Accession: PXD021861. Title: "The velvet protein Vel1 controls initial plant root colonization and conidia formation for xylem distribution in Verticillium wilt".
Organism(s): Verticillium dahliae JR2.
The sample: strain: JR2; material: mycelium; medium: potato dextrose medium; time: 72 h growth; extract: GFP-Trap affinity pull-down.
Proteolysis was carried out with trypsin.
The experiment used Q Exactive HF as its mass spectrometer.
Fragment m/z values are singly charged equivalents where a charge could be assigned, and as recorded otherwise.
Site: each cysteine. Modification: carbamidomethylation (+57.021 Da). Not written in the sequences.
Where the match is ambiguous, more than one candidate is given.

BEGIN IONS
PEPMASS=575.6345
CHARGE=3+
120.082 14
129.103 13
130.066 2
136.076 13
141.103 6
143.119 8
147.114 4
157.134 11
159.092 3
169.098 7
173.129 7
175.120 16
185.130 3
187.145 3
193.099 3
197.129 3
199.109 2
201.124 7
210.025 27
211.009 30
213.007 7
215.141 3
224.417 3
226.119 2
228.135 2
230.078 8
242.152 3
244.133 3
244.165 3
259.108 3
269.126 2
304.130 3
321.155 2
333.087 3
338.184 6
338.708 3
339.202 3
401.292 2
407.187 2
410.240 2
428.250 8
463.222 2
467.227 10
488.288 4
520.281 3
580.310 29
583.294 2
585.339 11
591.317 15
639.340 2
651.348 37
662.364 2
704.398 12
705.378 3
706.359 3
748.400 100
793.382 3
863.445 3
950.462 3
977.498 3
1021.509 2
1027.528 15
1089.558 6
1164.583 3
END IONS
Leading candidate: AIKDYIASDPALERY
Chance of being right: 0.99
Modifications: none
Elemental formula: C78H121N19O25
Error: +2.1 ppm
Intensity explained: 53%
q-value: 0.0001
Peak labels:
748.400 → y6
651.348 → y5
580.310 → y4
591.317 → b5
136.076 → immonium Y
704.398 → b6
157.134 → a2
467.227 → y3
428.250 → b4
169.098 → PA internal
338.184 → y2
141.103 → PA-CO internal
950.462 → y8
244.133 → KD internal
185.130 → b2
520.281 → IKDY internal
977.498 → b9
463.222 → DYIA internal
410.240 → b4-H2O
1021.509 → y9
321.155 → y2-NH3